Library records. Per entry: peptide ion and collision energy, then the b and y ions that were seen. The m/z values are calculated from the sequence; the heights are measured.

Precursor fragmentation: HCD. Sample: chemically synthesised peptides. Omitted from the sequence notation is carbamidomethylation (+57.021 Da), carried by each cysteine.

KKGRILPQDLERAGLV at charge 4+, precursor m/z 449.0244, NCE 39
118.086	1.000 (y1)
129.102	0.890 (b2++)
231.170	0.070 (y2)
235.664	0.030 (b4++)
257.197	0.040 (b2)
265.185	0.090 (b7+++)
292.206	0.030 (b5++)
348.748	0.450 (b6++)
397.274	0.230 (b7++)
461.303	0.140 (b8++)
470.320	0.080 (b4)
478.956	0.070 (b12+++)
502.635	0.020 (b13+++)
515.330	0.210 (y5)
518.817	0.360 (b9++)
521.642	0.150 (b14+++)
575.359	0.030 (b10++)
583.404	0.050 (b5)
639.880	0.150 (b11++)
644.373	0.800 (y6)
696.488	0.160 (b6)
757.457	0.160 (y7)
768.946	0.110 (y14++)
781.960	0.570 (b14++)
872.484	0.100 (y8)
1036.626	0.060 (b9)

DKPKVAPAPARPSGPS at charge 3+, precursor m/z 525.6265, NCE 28
203.103	0.080 (y2)
244.129	0.080 (b2)
260.124	0.010 (y3)
320.195	0.030 (b6++)
368.721	0.080 (b7++)
384.704	1.000 (y8++)
404.240	0.280 (b8++)
444.209	0.040 (y5)
452.766	0.020 (b9++)
468.749	0.110 (y10++)
504.267	0.020 (y11++)
568.345	0.030 (b5)
600.310	0.040 (y6)
639.382	0.120 (b6)
658.378	0.020 (b13++)
666.375	0.350 (y14++)
671.347	0.120 (y7)
686.888	0.340 (b14++)
768.400	0.730 (y8)
807.472	0.230 (b8)
839.437	0.070 (y9)
936.490	0.090 (y10)
1007.527	0.020 (y11)
1106.595	0.020 (y12)

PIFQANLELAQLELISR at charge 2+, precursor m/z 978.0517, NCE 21
262.151	1.000 (y2)
488.319	0.500 (y4)
557.308	0.500 (b5)
784.435	0.500 (b7)
858.504	0.500 (y7)
872.983	1.000 (y15++)
929.541	1.000 (y8)
1042.625	1.000 (y9)
1171.668	1.000 (y10)
1398.795	0.500 (y12)

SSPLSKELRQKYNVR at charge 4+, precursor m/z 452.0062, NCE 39
175.071	0.180 (b2)
175.119	0.240 (y1)
274.187	0.070 (y2)
359.549	0.060 (y8+++)
388.230	0.160 (y3)
404.227	0.020 (y6++)
445.261	0.060 (y10+++)
474.272	0.180 (y11+++)
482.278	0.060 (y7++)
511.967	0.100 (y12+++)
538.820	0.400 (y8++)
544.318	0.050 (y13+++)
551.294	0.140 (y4)
573.328	0.020 (y14+++)
603.341	0.480 (y9++)
667.389	0.230 (y10++)
679.389	0.060 (y5)
710.905	1.000 (y11++)
767.447	0.370 (y12++)
807.447	0.070 (y6)